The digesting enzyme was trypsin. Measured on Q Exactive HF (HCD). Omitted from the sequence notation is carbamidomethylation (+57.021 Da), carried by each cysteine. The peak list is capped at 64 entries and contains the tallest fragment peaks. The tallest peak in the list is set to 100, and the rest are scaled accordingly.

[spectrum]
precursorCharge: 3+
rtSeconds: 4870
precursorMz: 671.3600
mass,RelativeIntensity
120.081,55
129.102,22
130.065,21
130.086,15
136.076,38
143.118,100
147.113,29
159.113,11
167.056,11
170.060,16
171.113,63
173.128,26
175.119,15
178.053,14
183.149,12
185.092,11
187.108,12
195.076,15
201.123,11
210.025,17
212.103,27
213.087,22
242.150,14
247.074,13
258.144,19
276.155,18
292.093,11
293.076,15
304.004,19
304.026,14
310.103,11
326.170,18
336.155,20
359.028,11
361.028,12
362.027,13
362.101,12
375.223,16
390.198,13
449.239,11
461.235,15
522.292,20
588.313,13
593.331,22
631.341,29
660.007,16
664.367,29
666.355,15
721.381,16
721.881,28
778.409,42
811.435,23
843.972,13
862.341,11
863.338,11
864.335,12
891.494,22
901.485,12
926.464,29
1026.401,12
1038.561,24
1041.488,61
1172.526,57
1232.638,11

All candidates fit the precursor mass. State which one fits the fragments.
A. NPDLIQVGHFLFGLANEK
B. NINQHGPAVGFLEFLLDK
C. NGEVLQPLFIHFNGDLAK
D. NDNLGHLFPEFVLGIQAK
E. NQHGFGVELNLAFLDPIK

Answer: A
Matched b and y ions stand at 12 for A, 2 for B, 1 for C, 1 for D and 1 for E.

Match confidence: very strong, 99%
Fragment assignments: imm. F = 120.08, y1-H2O = 129.10, y1-NH3 = 130.09, y1 = 147.11, b2-NH3 = 195.08, b2 = 212.10, internal-GLA = 242.15, y2-H2O = 258.14, y2 = 276.16, b3-NH3 = 310.10, internal-PDL = 326.17, y3 = 390.20, y4 = 461.24, y10 2+ = 588.31, y6 = 631.34, y12 2+ = 666.36, y13-H2O 2+ = 721.38, y13-NH3 2+ = 721.88, y7 = 778.41, y8 = 891.49, y9 = 1038.56, y11 = 1232.64
Apparently also in the isolation window: AVMDDFAAFVEK (2+), giving b2 = 171.11, y3 = 375.22, y4 = 522.29, y5 = 593.33, y6 = 664.37, y7 = 811.44, y8 = 926.46, y9 = 1041.49, y10 = 1172.53